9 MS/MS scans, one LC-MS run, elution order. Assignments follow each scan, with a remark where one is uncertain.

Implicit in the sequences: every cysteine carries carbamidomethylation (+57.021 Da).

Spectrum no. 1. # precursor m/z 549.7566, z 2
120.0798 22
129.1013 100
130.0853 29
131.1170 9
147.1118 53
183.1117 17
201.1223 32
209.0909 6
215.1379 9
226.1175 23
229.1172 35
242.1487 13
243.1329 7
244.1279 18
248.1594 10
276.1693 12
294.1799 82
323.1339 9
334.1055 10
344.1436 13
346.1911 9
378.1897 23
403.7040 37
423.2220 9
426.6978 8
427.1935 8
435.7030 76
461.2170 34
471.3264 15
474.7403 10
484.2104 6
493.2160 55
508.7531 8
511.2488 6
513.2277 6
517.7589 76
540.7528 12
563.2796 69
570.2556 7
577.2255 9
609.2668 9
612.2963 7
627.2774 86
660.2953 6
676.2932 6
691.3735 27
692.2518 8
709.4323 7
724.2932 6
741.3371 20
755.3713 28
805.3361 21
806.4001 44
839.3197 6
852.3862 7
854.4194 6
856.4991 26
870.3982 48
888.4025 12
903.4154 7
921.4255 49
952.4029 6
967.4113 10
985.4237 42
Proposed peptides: {"LDDKGM(+15.99)EFK": 0.99}
Elemental formula: C47H75N11O17S | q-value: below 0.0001
Identified fragments: 147.1118 -> y1, 294.1799 -> y2, 423.2220 -> y3, 570.2556 -> y4, 627.2774 -> y5, 755.3713 -> y6, 378.1897 -> y6 2+, 870.3982 -> y7, 435.7030 -> y7 2+, 985.4237 -> y8, 493.2160 -> y8 2+, 229.1172 -> b2, 344.1436 -> b3, 676.2932 -> b6, 805.3361 -> b7, 952.4029 -> b8, 129.1013 -> y1-H2O, 130.0853 -> y1-NH3, 276.1693 -> y2-H2O, 563.2796 -> y5-CH4SO, 609.2668 -> y5-H2O, 691.3735 -> y6-CH4SO, 346.1911 -> y6-CH4SO 2+, 806.4001 -> y7-CH4SO, 852.3862 -> y7-H2O, 403.7040 -> y7-CH4SO 2+, 426.6978 -> y7-H2O 2+, 427.1935 -> y7-NH3 2+, 921.4255 -> y8-CH4SO, 967.4113 -> y8-H2O, 461.2170 -> y8-CH4SO 2+, 484.2104 -> y8-H2O 2+, 511.2488 -> b5-H2O, 612.2963 -> b6-CH4SO, 741.3371 -> b7-CH4SO, 888.4025 -> b8-CH4SO, 201.1223 -> a2, 517.7589 -> prec-CH4SO 2+, 540.7528 -> prec-H2O 2+, 244.1279 -> internal DK, 334.1055 -> internal GM(+15.99)E, 120.0798 -> imm F

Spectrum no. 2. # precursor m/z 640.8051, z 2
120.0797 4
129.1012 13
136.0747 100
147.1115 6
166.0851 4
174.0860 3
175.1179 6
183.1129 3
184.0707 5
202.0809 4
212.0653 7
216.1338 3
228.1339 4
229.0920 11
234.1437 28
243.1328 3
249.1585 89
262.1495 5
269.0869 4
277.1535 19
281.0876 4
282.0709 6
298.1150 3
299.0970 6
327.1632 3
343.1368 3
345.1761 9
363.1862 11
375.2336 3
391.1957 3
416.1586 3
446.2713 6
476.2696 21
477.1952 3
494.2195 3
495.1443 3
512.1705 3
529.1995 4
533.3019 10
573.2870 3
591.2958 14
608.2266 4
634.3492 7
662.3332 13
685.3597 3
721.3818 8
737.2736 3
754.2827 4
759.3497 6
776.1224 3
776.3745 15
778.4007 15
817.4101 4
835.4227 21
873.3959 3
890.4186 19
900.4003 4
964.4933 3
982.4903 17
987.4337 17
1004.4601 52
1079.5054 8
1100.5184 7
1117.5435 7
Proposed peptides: {"YLNNNADLESK": 0.99}
Elemental formula: C54H85N15O21 | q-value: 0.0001
Identified fragments: 147.1115 -> y1, 234.1437 -> y2, 363.1862 -> y3, 476.2696 -> y4, 591.2958 -> y5, 662.3332 -> y6, 776.3745 -> y7, 890.4186 -> y8, 1004.4601 -> y9, 1117.5435 -> y10, 277.1535 -> b2, 391.1957 -> b3, 129.1012 -> y1-H2O, 216.1338 -> y2-H2O, 345.1761 -> y3-H2O, 573.2870 -> y5-H2O, 759.3497 -> y7-NH3, 873.3959 -> y8-NH3, 987.4337 -> y9-NH3, 494.2195 -> y9-NH3 2+, 1100.5184 -> y10-NH3, 249.1585 -> a2, 228.1339 -> internal LN, 229.0920 -> internal NN, 243.1328 -> internal LE, 343.1368 -> internal NNN, 136.0747 -> imm Y

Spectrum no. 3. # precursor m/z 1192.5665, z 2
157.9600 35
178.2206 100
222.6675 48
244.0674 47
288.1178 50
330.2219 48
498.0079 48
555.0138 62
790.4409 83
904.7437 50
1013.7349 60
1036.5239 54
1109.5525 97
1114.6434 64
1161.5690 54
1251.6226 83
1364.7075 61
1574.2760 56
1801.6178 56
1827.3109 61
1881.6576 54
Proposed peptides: {"AESEAKM(+15.99)EQLAAGFDKTESGLR": 0.60, "anything else": 0.40}
Identified fragments: 790.4409 -> y7, 1109.5525 -> y10, 1251.6226 -> y12, 1364.7075 -> y13, 288.1178 -> b3

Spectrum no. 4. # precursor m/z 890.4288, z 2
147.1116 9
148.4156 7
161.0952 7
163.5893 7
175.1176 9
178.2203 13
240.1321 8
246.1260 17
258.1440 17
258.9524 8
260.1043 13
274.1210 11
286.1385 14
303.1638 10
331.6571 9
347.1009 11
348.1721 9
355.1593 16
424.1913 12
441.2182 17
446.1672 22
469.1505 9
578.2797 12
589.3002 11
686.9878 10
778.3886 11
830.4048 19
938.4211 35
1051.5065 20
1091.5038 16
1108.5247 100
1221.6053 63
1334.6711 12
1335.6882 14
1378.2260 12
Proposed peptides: {"ADVCILGICSIHHER": 0.99}
Elemental formula: C74H122N24O23S2 | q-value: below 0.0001
Identified fragments: 175.1176 -> y1, 441.2182 -> y3, 578.2797 -> y4, 778.3886 -> y6, 938.4211 -> y7, 1051.5065 -> y8, 1108.5247 -> y9, 1221.6053 -> y10, 286.1385 -> b3, 446.1672 -> b4, 424.1913 -> y3-NH3, 1091.5038 -> y9-NH3, 258.1440 -> a3, 246.1260 -> internal CI-CO, 260.1043 -> internal VC, 274.1210 -> internal CI

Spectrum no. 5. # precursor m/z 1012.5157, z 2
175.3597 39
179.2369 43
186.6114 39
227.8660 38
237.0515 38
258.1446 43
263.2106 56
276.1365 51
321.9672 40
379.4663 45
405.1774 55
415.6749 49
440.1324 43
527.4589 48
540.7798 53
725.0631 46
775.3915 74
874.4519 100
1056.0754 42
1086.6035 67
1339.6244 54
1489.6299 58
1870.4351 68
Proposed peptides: {"M(+15.99)KEEQYLLVVNASNIEK": 0.90}
Elemental formula: C88H146N22O30S | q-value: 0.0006
Identified fragments: 775.3915 -> y7, 874.4519 -> y8, 1086.6035 -> y10, 276.1365 -> b2, 405.1774 -> b3, 258.1446 -> y2-H2O

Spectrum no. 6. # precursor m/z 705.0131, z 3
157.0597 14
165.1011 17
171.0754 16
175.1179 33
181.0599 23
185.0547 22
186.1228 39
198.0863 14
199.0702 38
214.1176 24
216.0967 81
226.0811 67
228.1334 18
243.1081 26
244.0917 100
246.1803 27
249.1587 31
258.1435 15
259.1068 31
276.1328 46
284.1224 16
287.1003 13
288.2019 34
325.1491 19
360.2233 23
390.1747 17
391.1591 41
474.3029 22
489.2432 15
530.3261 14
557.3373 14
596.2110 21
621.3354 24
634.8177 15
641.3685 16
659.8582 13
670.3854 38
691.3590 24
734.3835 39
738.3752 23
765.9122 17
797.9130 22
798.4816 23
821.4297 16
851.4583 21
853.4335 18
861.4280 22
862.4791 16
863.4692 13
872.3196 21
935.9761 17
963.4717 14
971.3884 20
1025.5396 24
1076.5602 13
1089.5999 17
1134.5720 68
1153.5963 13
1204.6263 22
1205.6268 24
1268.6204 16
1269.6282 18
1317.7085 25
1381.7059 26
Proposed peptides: {"NEFQNVLDQYKGM(+15.99)GLNVK": 0.99}
Elemental formula: C92H145N25O30S | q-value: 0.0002
Identified fragments: 246.1803 -> y2, 360.2233 -> y3, 530.3261 -> y5, 734.3835 -> y7, 862.4791 -> y8, 1025.5396 -> y9, 1153.5963 -> y10, 1268.6204 -> y11, 634.8177 -> y11 2+, 1381.7059 -> y12, 691.3590 -> y12 2+, 797.9130 -> y14 2+, 244.0917 -> b2, 391.1591 -> b3, 670.3854 -> y7-CH4SO, 798.4816 -> y8-CH4SO, 1089.5999 -> y10-CH4SO, 1204.6263 -> y11-CH4SO, 1317.7085 -> y12-CH4SO, 765.9122 -> y14-CH4SO 2+, 853.4335 -> y15-NH3 2+, 226.0811 -> b2-H2O, 216.0967 -> a2, 390.1747 -> internal FQN, 489.2432 -> internal FQNV, 1205.6268 -> y11-CH4SO isotope, 1269.6282 -> y11 isotope

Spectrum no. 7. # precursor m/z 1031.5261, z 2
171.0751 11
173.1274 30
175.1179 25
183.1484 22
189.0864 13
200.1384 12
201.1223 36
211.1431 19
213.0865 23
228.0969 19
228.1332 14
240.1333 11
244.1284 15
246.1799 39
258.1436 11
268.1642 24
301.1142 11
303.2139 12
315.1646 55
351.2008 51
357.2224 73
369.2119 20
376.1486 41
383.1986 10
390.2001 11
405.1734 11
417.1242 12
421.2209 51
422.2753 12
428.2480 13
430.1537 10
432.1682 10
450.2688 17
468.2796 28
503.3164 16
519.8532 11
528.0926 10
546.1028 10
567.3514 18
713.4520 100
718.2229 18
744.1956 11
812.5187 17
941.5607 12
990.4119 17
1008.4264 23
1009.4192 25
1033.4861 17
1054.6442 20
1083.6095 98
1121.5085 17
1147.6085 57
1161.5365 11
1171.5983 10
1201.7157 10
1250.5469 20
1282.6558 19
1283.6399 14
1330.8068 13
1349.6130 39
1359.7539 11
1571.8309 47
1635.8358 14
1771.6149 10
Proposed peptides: {"STGADGEDKFIEVPLGTVVK": 0.90}
Elemental formula: C91H148N22O32 | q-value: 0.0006
Identified fragments: 246.1799 -> y2, 503.3164 -> y5, 713.4520 -> y7, 812.5187 -> y8, 941.5607 -> y9, 1054.6442 -> y10, 1201.7157 -> y11, 189.0864 -> b2, 432.1682 -> b5, 1008.4264 -> b10, 1121.5085 -> b11, 1250.5469 -> b12, 1349.6130 -> b13, 171.0751 -> b2-H2O, 228.0969 -> b3-H2O, 990.4119 -> b10-H2O, 240.1333 -> internal GTV-H2O, 258.1436 -> internal GTV, 268.1642 -> internal PLG, 301.1142 -> internal GADG, 369.2119 -> internal PLGT, 390.2001 -> internal FIE, 417.1242 -> internal DGED, 468.2796 -> internal PLGTV, 567.3514 -> internal PLGTVV

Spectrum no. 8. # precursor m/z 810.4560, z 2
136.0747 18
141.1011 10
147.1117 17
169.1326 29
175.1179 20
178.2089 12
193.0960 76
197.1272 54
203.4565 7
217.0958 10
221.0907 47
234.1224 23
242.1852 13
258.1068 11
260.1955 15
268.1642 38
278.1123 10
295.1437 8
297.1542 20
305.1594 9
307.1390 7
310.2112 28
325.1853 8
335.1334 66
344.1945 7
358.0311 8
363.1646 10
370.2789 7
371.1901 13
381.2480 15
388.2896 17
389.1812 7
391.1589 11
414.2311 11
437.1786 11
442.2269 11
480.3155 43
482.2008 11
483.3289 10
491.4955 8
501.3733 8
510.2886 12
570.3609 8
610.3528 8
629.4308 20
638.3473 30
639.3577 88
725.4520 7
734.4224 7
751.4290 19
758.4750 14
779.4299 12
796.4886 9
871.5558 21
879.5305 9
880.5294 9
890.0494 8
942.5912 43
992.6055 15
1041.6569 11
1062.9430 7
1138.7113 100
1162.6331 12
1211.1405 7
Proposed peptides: {"GYNFPVALEGALKLK": 0.99}
Elemental formula: C77H122N18O20 | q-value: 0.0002
Identified fragments: 147.1117 -> y1, 260.1955 -> y2, 388.2896 -> y3, 501.3733 -> y4, 629.4308 -> y6, 758.4750 -> y7, 871.5558 -> y8, 942.5912 -> y9, 1041.6569 -> y10, 1138.7113 -> y11, 221.0907 -> b2, 335.1334 -> b3, 482.2008 -> b4, 242.1852 -> y2-H2O, 370.2789 -> y3-H2O, 193.0960 -> a2, 307.1390 -> a3, 258.1068 -> internal EGA, 268.1642 -> internal PVA, 344.1945 -> internal FPV, 371.1901 -> internal ALEG, 381.2480 -> internal PVAL, 510.2886 -> internal PVALE, 136.0747 -> imm Y

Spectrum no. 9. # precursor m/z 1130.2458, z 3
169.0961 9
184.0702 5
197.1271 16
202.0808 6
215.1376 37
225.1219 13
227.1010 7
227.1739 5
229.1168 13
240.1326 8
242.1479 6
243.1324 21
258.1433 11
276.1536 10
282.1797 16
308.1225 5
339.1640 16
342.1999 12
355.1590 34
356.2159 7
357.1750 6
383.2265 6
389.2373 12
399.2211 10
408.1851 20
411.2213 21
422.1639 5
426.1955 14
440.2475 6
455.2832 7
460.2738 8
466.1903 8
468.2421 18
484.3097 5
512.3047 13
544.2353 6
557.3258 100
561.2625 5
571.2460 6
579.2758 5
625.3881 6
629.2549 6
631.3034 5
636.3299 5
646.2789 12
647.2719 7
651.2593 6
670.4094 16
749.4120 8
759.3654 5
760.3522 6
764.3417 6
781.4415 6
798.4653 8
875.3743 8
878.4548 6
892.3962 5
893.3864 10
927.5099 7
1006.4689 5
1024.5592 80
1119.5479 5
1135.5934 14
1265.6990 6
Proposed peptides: {"ELNSYGLVEIIIEKDDEYLQPEQLPALEK": 0.90}
Elemental formula: C153H242N34O52 | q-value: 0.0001
Identified fragments: 276.1536 -> y2, 389.2373 -> y3, 460.2738 -> y4, 557.3258 -> y5, 670.4094 -> y6, 798.4653 -> y7, 927.5099 -> y8, 1024.5592 -> y9, 1265.6990 -> y11, 243.1324 -> b2, 357.1750 -> b3, 258.1433 -> y2-H2O, 781.4415 -> y7-NH3, 1135.5934 -> y10-NH3, 225.1219 -> b2-H2O, 339.1640 -> b3-H2O, 426.1955 -> b4-H2O, 646.2789 -> b6-H2O, 759.3654 -> b7-H2O, 760.3522 -> b7-NH3, 215.1376 -> a2, 169.0961 -> internal PA, 184.0702 -> internal NS-H2O, 202.0808 -> internal NS, 227.1010 -> internal PE, 227.1739 -> internal II, 229.1168 -> internal VE, 242.1479 -> internal LQ, 282.1797 -> internal LPA, 308.1225 -> internal SYG, 342.1999 -> internal LVE, 355.1590 -> internal QPE, 356.2159 -> internal EII, 399.2211 -> internal GLVE, 411.2213 -> internal PALE, 422.1639 -> internal NSYG, 455.2832 -> internal LVEI, 468.2421 -> internal LQPE, 484.3097 -> internal IIEK, 636.3299 -> internal PEQLPA

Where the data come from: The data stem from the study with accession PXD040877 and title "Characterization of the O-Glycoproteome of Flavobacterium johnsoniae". Taxonomy: Flavobacterium johnsoniae UW101. Sample details: strain: UW101; material: soluble fraction; extract: SDS-PAGE gel bands, trypsin digest. The peptides result from digestion with trypsin. Mass spectrometer used: Orbitrap Fusion Lumos.